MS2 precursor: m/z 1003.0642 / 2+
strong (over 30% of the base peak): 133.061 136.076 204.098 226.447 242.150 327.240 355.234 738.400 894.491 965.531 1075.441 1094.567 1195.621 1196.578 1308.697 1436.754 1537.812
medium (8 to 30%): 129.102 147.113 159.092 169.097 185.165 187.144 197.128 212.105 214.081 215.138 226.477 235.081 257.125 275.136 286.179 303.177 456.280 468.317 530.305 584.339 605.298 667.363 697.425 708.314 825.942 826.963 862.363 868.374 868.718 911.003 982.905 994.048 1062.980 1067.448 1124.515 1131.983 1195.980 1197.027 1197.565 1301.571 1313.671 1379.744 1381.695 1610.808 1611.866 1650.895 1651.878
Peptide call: LAGLLTGALTEAGVAHQVQR
Confidence: 0.99
Chemical formula: C87H149N27O27
Calculated mass: 2004.1116 Da
Share of listed intensity explained: 49%
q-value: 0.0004
Measured neutral mass: 2004.114 Da
Residues the ladder does not order: L1-A2, G13-V14, Q17-V18, Q19-R20
Assigned peaks: 1195.621 y11; 1537.812 y15; 1436.754 y14; 1308.697 y12; 242.150 b3; 965.531 y9; 355.234 b4; 894.491 y8; 327.240 a4; 738.400 y6; 1094.567 y10; 1650.895 y16; 667.363 y5; 697.425 b8; 1379.744 y13; 825.942 y16^2; 530.305 y4; 187.144 internal-LT-CO; 197.128 internal-LT-H2O; 468.317 b5; 215.138 internal-LT; 303.177 y2; 911.003 y18^2

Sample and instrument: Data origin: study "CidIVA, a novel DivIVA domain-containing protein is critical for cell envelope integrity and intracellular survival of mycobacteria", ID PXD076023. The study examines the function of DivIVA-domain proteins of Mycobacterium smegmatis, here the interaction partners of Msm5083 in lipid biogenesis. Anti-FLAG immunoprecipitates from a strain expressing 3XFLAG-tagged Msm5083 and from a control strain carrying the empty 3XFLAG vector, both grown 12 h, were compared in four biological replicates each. Conditions of this sample: organism: Mycobacterium smegmatis; material: cell lysate immunoprecipitate; treatment: anti-FLAG pull-down; time: 12 h growth. Proteins were cut into peptides with trypsin. Data were collected with HCD fragmentation on orbitrap.